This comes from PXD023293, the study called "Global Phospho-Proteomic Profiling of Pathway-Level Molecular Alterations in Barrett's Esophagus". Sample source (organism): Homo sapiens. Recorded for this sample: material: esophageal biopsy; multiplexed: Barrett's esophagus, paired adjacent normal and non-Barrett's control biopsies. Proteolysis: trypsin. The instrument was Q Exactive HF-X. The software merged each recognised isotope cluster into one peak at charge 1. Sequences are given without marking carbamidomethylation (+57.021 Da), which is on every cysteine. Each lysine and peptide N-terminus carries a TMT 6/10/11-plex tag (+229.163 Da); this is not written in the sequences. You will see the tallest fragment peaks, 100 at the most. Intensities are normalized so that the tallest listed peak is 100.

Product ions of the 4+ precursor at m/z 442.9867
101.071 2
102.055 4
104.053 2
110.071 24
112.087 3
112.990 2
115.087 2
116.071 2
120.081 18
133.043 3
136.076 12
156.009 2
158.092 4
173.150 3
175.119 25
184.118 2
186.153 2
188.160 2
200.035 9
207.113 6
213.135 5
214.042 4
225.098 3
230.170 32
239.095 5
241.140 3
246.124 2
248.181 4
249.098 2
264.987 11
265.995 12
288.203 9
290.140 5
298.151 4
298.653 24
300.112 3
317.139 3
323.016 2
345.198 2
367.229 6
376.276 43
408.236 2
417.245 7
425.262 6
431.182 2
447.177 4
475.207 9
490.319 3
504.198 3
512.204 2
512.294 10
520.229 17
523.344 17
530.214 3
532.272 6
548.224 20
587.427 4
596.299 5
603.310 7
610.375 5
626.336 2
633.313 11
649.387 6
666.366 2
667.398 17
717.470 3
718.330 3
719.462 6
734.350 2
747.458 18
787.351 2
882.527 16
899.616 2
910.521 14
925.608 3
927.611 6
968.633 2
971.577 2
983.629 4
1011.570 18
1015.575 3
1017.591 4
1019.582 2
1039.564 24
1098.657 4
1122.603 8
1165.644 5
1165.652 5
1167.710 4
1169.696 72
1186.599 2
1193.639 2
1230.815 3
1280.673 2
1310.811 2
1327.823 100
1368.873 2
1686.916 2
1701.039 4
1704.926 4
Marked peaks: 175.119 (y1 +R), 288.203 (y2 +L), 425.262 (y3 +H), 213.135 (y3²⁺), 512.294 (y4 +S), 587.427 (b1 +K), 747.458 (b2 +C), 910.521 (b3 +Y), 1039.564 (b4 +E), 1186.599 (b5 +M[+15.9949]), 532.272 (b9³⁺), 158.092 (y1-NH3), 408.236 (y3-NH3), 666.366 (y6-CH4SO), 1122.603 (b5-CH4SO), 1193.639 (b6-CH4SO), 1280.673 (b7-CH4SO), 719.462 (a2), 882.527 (a3), 1011.570 (a4), 102.055 (Imm-E), 104.053 (Imm-M), 110.071 (Imm-H), 112.087 (Imm-R-NH3), 133.043 (Imm-C(cam)), 136.076 (Imm-Y), 230.170 (cleaved tag)
Best match: KCYEM[+15.9949]ASHLR
Confidence: secure
Other contenders: n/a
Chemical formula: C70[13C]8H127N19[15N]2O21S2
Calculated monoisotopic mass: 1767.9166 Da
Mass error: +0.6 ppm
Intensity explained: 31%
Backbone bonds with an ion: 9 of 9
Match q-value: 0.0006
Source protein: Profilin-1 (PFN1, P07737)
Protein positions: 127-136
Organism: Homo sapiens
Measured neutral mass: 1767.918 Da
Residues the ladder does not order: none